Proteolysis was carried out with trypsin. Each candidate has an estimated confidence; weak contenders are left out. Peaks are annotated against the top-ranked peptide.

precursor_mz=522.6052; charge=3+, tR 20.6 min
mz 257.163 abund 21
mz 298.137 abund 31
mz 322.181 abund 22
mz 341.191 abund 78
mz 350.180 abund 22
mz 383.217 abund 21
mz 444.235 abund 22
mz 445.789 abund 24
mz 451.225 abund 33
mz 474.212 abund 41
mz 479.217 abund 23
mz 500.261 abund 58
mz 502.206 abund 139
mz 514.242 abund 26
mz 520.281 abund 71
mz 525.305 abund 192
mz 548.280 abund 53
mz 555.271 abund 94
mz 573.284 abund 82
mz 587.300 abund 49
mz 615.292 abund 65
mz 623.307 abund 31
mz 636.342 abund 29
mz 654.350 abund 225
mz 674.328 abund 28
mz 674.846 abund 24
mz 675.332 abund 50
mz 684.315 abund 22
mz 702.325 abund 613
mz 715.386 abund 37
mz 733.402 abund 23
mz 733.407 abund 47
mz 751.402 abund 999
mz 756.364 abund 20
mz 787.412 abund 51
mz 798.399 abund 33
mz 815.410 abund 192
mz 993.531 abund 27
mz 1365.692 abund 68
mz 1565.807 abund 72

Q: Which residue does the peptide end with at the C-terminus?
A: Lysine [K].

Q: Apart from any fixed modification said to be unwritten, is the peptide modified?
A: No modifications to list.

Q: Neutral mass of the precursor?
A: (m/z − 1.00728) × 3 = 1564.794 Da.

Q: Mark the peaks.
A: 751.402 [y(7)], 702.325 [b(6)], 654.350 [y(6)], 525.305 [y(5)], 815.410 [b(7)], 555.271 [b(5)-H2O], 573.284 [b(5)], 341.191 [y(3)], 1565.807 [precursor], 1365.692 [y(12)], 548.280 [int. PEALH], 787.412 [a(7)], 451.225 [int. EALH], 298.137 [b(3)-H2O], 636.342 [y(6)-H2O], 674.328 [a(6)], 993.531 [y(9)], 684.315 [b(6)-H2O]

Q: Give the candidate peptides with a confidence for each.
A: SLDKEEIPEALHGK (99%)

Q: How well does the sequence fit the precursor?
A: The calculated m/z equals 522.6105; accordingly, the error equals -10.2 ppm.

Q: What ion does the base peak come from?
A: What appears at m/z 751.402 is y(7), namely the last 7 residues (PEALHGK), charge 1+.